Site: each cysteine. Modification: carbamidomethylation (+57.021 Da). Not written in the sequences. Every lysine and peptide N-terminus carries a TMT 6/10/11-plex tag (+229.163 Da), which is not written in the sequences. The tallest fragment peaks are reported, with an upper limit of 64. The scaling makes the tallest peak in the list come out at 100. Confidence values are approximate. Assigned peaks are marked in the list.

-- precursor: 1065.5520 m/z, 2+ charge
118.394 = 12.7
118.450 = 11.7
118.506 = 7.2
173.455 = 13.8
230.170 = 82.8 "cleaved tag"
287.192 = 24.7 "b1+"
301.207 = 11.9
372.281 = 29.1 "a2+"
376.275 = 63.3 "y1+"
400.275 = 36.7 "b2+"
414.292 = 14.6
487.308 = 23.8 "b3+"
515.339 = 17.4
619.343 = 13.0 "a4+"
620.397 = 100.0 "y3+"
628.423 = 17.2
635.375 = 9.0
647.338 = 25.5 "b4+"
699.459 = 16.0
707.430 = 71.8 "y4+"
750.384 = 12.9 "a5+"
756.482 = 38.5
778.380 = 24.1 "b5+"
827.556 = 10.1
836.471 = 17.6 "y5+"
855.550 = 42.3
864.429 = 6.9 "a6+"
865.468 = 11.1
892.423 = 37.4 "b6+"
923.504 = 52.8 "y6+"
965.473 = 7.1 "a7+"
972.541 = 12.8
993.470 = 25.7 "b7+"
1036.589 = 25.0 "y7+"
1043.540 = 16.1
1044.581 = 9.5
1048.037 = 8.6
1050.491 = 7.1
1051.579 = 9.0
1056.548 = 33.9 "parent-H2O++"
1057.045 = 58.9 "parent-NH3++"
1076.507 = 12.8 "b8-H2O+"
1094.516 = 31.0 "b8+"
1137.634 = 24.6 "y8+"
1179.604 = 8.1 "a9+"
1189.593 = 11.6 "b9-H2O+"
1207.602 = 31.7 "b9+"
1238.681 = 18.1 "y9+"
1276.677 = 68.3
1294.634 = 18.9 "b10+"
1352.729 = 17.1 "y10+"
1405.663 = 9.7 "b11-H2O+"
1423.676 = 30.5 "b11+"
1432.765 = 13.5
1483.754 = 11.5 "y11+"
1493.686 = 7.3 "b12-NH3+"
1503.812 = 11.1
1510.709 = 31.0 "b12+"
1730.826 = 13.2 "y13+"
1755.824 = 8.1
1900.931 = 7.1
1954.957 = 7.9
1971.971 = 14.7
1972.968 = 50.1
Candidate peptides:
  GISCMNTTLSESPFK (99%)
Formula: C86[13C]8H154N20[15N]2O29S2
Backbone bonds with an ion: 13 of 14
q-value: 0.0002
Organism: Homo sapiens
Neutral mass: 2129.089 Da
Residues whose order the peaks leave open: P13-F14
Likely interfering peptide: AITIAGVPQSVTECVK, 2+, precursor 1066.12. Ions: b2+ 414.292, b3+ 515.339, b4+ 628.423, y3+ 635.375, b5+ 699.459, b6+ 756.482, b7+ 855.550, y5+ 865.468, y9+ 1276.677, y11+ 1432.765, y12+ 1503.812

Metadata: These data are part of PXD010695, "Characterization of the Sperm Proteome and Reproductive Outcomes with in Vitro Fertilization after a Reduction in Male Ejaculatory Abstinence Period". Species of origin: Homo sapiens. Experimental condition: material: sperm from semen; clinical group: normal. Digested with trypsin. Fragmentation was carried out by HCD, with Orbitrap Fusion as the instrument.